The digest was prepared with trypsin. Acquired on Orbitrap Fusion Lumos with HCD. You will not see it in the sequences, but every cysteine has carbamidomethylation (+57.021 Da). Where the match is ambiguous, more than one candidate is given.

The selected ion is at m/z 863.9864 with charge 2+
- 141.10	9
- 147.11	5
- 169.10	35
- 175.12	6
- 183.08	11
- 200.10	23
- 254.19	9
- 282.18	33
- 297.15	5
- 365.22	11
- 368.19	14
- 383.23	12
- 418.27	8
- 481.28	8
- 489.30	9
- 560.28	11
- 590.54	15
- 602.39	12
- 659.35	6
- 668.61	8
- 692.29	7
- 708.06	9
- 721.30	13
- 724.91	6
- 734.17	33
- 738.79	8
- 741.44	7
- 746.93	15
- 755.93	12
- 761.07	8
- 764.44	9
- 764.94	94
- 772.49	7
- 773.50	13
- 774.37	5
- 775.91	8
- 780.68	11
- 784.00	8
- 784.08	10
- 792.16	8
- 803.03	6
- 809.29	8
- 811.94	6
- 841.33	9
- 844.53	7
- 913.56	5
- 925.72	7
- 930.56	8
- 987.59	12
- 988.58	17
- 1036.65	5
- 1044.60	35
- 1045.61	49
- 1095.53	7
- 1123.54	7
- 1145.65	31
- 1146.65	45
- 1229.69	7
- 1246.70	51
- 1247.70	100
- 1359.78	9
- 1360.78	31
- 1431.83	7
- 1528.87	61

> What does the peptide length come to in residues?
Its length is 19 residues.

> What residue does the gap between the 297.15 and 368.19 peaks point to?
Measured gap 71.04 versus residue mass 71.04: a match to alanine (A).

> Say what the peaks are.
147.11: y1, 183.08: b2-NH3, 200.10: b2, 282.18: internal PAI, 297.15: b3, 368.19: b4, 383.23: internal PAIT, 418.27: y4, 481.28: b5, 489.30: y5, 602.39: y6, 764.44: y17++, 772.49: y8, 930.56: y10, 987.59: y11, 1044.60: y12, 1145.65: y13, 1246.70: y14, 1359.78: y15

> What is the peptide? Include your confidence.
AQPAITTGGSAAVLAGTIK - near certain

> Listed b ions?
b2, b3, b4 and b5.

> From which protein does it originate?
E1A-binding protein p400 (EP400, Q96L91), residues 2599 to 2617.

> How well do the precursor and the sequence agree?
The computed m/z is 863.9885; the error is therefore -2.5 ppm.

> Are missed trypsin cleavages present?
Count: 0.